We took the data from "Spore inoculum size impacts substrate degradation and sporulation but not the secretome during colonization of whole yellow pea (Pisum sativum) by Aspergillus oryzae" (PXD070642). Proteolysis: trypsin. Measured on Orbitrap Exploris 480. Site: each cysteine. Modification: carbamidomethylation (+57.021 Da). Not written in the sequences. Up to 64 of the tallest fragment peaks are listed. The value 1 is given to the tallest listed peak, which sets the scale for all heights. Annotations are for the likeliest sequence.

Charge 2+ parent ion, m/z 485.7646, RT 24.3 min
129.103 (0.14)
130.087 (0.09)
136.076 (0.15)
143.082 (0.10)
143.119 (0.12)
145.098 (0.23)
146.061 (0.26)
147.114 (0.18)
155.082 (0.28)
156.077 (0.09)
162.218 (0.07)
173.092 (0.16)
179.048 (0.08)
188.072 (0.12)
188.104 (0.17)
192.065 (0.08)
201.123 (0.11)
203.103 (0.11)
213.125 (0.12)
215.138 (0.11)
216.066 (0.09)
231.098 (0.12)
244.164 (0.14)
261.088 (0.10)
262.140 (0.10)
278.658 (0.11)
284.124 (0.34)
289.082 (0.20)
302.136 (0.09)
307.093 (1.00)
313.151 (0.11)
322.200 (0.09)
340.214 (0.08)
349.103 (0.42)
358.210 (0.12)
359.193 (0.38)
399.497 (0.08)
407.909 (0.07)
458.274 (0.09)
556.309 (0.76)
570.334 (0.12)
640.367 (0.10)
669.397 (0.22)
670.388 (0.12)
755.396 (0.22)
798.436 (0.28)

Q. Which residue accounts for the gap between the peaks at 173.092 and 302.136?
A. The gap equals 129.044 and corresponds to glutamate (E), which has a residue mass of 129.043.

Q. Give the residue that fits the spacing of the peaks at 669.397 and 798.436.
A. Between the peaks lies a gap of 129.039, matching glutamate (E), for which the residue mass is 129.043.

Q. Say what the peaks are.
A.
* 129.103 = y1-H2O
* 130.087 = y1-NH3
* 145.098 = a2
* 147.114 = y1
* 155.082 = b2-H2O
* 173.092 = b2
* 244.164 = y2
* 278.658 = y5 2+
* 284.124 = b3-H2O
* 302.136 = b3
* 313.151 = PTN internal
* 358.210 = y3
* 556.309 = y5
* 669.397 = y6
* 798.436 = y7

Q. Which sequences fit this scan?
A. {"ATELPTNPK": "very strong, 99%"}

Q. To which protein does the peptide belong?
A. Elongation factor 1-beta (AO090038000287, Q2U2W9, Aspergillus oryzae), residues 85 to 93.